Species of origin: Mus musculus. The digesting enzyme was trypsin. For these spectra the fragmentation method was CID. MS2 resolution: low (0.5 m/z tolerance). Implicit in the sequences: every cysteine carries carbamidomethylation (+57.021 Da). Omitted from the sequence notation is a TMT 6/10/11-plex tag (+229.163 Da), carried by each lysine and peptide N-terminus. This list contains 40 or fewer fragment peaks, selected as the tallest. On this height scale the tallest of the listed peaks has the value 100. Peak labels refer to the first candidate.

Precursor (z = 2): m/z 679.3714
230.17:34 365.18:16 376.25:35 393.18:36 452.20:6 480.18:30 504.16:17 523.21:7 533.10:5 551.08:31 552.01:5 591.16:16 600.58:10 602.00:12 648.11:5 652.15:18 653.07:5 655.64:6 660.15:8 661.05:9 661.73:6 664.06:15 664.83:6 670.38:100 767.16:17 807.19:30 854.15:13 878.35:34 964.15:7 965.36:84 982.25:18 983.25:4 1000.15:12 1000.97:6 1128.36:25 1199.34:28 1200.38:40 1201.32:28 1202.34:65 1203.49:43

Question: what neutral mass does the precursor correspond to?
1356.728 Da; that is (m/z − 1.00728) times 2.

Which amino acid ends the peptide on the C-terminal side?
Residue: lysine (K).

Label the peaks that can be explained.
365.18 a1; 376.25 y1; 393.18 b1; 452.20 a2; 480.18 b2; 504.16 y2; 523.21 a3; 533.10 b3-H2O; 551.08 b3; 552.01 b3 isotope; 591.16 y3; 652.15 a4; 660.15 y4-H2O; 670.38 precursor-H2O++; 767.16 b5; 807.19 y5; 854.15 b6; 878.35 y6; 964.15 b7-H2O; 965.36 y7; 982.25 b7; 983.25 b7 isotope

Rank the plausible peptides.
YSAESSQK 0.99

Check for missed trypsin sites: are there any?
Missed cleavages: none.

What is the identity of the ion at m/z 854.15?
m/z 854.15 is assigned as b6, that is, the first 6 residues (YSAESS), charge 1+.

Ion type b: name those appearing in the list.
b1, b2, b3, b5, b6 and b7.